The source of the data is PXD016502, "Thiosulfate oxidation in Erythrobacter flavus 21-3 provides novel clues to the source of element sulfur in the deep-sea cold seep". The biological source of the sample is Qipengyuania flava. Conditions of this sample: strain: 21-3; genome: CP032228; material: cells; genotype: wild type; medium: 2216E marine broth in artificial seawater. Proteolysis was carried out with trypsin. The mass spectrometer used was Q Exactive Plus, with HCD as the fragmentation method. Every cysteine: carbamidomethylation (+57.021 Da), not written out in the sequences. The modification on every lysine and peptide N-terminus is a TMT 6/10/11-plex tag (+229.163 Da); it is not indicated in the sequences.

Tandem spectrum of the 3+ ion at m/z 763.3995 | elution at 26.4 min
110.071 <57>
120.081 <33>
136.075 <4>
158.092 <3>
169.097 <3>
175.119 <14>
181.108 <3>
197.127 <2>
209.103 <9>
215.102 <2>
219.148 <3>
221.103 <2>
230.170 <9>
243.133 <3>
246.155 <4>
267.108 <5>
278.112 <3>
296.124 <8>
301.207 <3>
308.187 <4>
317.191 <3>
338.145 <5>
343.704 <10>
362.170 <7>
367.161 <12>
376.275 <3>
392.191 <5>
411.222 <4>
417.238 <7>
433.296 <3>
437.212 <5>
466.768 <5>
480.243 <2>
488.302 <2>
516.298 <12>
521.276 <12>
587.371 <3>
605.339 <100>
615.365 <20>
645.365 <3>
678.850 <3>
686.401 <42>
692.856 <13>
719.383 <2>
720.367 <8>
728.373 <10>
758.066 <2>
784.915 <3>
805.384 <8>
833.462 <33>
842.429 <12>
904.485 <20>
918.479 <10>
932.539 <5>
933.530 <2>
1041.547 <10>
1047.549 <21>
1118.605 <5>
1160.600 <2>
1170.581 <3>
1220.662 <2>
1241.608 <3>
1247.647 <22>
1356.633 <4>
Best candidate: AGGTVAFVDAEHALDPVYAR
Reliability: confident, 99%
PTMs: only the fixed ones | Molecular formula: C100[13C]4H159N26[15N]O31 | Mass error: -1.4 ppm | Share of listed intensity explained: 79% | Neutral mass: 2287.177 Da | Order not shown by the fragments: G2-T4, D9-A10, P16-Y18
Peaks accounted for: 175.12 y1+, 246.16 y2+, 605.34 y5+, 720.37 y6+, 904.49 y8+, 1041.55 y9+, 521.28 y9++, 1170.58 y10+, 301.21 b1+, 516.30 b4+, 615.37 b5+, 686.40 b6+, 833.46 b7+, 932.54 b8+, 1118.61 b10+, 1247.65 b11+, 692.86 b12++, 728.37 b13++, 784.92 b14++, 842.43 b15++, 158.09 y1-NH3+, 392.19 y3-NH3+, 488.30 a4+, 587.37 a5+, 181.11 int HA-CO, 197.13 int PV, 209.10 int HA, 215.10 int VD, 267.11 int EH, 338.15 int AEH, 362.17 int FVD, 437.21 int HALD, 110.07 imm. H, 120.08 imm. F, 136.08 imm. Y, 230.17 intact tag